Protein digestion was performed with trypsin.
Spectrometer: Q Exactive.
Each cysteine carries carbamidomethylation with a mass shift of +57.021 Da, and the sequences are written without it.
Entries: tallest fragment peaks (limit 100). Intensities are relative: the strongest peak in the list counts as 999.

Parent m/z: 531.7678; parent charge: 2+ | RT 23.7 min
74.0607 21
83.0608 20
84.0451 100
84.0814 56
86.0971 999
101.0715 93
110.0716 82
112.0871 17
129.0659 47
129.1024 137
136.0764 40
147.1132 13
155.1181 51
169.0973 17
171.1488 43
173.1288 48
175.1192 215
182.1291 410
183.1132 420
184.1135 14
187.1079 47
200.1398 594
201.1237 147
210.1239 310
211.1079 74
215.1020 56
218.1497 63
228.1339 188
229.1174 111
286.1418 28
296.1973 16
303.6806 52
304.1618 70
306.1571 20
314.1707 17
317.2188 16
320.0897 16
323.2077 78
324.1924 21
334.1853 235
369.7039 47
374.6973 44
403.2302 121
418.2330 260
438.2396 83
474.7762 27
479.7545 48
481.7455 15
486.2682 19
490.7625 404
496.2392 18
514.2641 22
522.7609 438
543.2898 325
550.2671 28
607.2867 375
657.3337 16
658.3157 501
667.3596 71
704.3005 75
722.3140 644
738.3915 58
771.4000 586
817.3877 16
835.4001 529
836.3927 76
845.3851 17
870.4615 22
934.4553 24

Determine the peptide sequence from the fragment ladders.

With m/z 531.7678 and charge 2+, the precursor has a neutral mass of 1061.521 Da.

y series, read from the C-terminus, beginning at water plus a proton (19.018):
y1 175.1192: +156.1014 = R
y2 304.1618: +129.0426 = E
y3 403.2302: +99.0684 = V
y4 550.2671: +147.0369 = M(+15.99)
y5 607.2867: +57.0196 = G
y6 722.3140: +115.0273 = D
y7 835.4001: +113.0861 = L/I
Going from the last y ion to the whole peptide (MH+): 227.13 = a gap that fits A + R, or L/I + N, or Q + V (order open)

So far the sequence reads <gap 227.13>LDGM[Oxidation]VER, with masses in place of the unread parts. Each L may be isoleucine.

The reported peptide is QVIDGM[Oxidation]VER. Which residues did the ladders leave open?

227.13 Da is QV, whose residues add up to 227.127.
Its calculated mass is 1061.518 Da, and the precursor gives 1061.521.

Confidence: confident
Peak labels: y1 175.1192, y2 304.1618, y3 403.2302, y4 550.2671, y5 607.2867, y6 722.3140, y7 835.4001, b2 228.1339, y4-CH4SO 486.2682, y5-CH4SO 543.2898, y6-CH4SO 658.3157, y6-H2O 704.3005, y7-CH4SO 771.4000, y7-H2O 817.3877, b2-H2O 210.1239, b2-NH3 211.1079, b3-H2O 323.2077, b3-NH3 324.1924, b4-H2O 438.2396, b5-NH3 496.2392, a1 101.0715, a2 200.1398, prec-H2O^2+ 522.7609, int(ID-CO) 201.1237, int(ID) 229.1174, int(IDG) 286.1418, int(DGM[Oxidation]) 320.0897, imm(E-H2O) 84.0451, imm(L/I) 86.0971, imm(R-NH3) 112.0871